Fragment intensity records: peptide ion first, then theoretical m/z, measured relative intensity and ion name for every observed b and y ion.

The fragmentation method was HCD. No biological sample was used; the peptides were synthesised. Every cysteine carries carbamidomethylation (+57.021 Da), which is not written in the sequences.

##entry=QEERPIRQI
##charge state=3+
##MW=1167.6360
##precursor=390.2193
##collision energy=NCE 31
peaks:
[132.10,17] <y1>
[313.70,19] <y5++>
[391.75,48] <y6++>
[416.26,42] <y3>
[455.25,33] <b7++>
[456.27,68] <y7++>
[519.28,16] <b8++>
[520.80,53] <y8++>
[529.35,24] <y4>
[626.40,100] <y5>

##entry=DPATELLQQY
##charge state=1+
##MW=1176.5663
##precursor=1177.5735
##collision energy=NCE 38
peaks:
[182.08,21] <y1>
[213.09,58] <b2>
[284.12,98] <b3>
[310.14,7] <y2>
[385.17,58] <b4>
[514.21,92] <b5>
[627.30,100] <b6>
[740.38,15] <b7>

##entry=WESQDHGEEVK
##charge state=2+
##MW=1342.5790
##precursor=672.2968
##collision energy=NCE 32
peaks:
[147.11,50] <y1>
[246.18,48] <y2>
[316.13,40] <b2>
[349.68,2] <y6++>
[375.22,7] <y3>
[403.16,8] <b3>
[407.19,3] <y7++>
[485.19,1] <b8++>
[504.27,5] <y4>
[514.74,53] <y9++>
[531.22,1] <b4>
[549.71,4] <b9++>
[561.29,34] <y5>
[579.26,21] <y10++>
[599.24,2] <b10++>
[646.25,5] <b5>
[698.35,46] <y6>
[783.31,34] <b6>
[813.37,25] <y7>
[840.33,4] <b7>
[941.43,10] <y8>
[969.37,11] <b8>
[1028.46,100] <y9>
[1098.41,29] <b9>
[1157.51,26] <y10>
[1197.48,14] <b10>

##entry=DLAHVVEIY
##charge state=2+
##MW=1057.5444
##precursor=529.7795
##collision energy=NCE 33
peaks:
[182.08,78] <y1>
[229.12,2] <b2>
[295.17,16] <y2>
[382.70,1] <b7++>
[437.21,46] <b4>
[536.28,59] <b5>
[635.35,37] <b6>
[764.39,100] <b7>
[877.48,16] <b8>

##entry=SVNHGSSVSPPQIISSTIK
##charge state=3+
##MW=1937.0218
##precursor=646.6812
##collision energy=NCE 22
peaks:
[147.11,1] <y1>
[187.11,2] <b2>
[260.20,1] <y2>
[381.24,1] <y7++>
[428.20,5] <b9++>
[448.28,1] <y4>
[476.73,8] <b10++>
[493.80,3] <y9++>
[525.25,2] <b11++>
[535.31,5] <y5>
[542.32,100] <y10++>
[582.26,1] <b6>
[585.84,13] <y11++>
[589.28,7] <b12++>
[645.83,5] <b13++>
[648.39,8] <y6>
[669.30,2] <b7>
[702.37,2] <b14++>
[761.48,7] <y7>
[768.36,7] <b8>
[855.40,34] <b9>
[889.54,3] <y8>
[986.59,19] <y9>
[1083.64,6] <y10>
[1170.67,1] <y11>
[1177.56,2] <b12>

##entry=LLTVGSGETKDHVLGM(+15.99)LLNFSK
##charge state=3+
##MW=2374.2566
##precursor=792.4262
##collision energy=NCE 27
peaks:
[147.11,9] <y1>
[227.18,40] <b2>
[234.14,8] <y2>
[328.22,22] <b3>
[381.21,3] <y3>
[495.26,8] <y4>
[608.34,5] <y5>
[619.82,8] <b12++>
[669.36,4] <b13++>
[759.41,6] <y13++>
[809.93,7] <y14++>
[902.97,11] <y16++>
[925.48,14] <y8>
[946.48,14] <y17++>
[974.99,100] <y18++>
[1024.53,36] <y19++>
[1038.57,20] <y9>
[1075.05,65] <y20++>
[1101.58,4] <b11>
[1274.69,5] <y11>

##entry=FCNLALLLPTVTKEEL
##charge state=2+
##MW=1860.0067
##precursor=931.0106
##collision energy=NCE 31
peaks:
[308.11,37] <b2>
[422.15,28] <b3>
[518.28,10] <y4>
[535.23,9] <b4>
[606.27,16] <b5>
[619.33,21] <y5>
[718.40,6] <y6>
[719.35,18] <b6>
[832.44,34] <b7>
[916.50,100] <y8>
[1029.58,42] <y9>
[1142.67,10] <y10>
[1255.75,26] <y11>
[1326.79,21] <y12>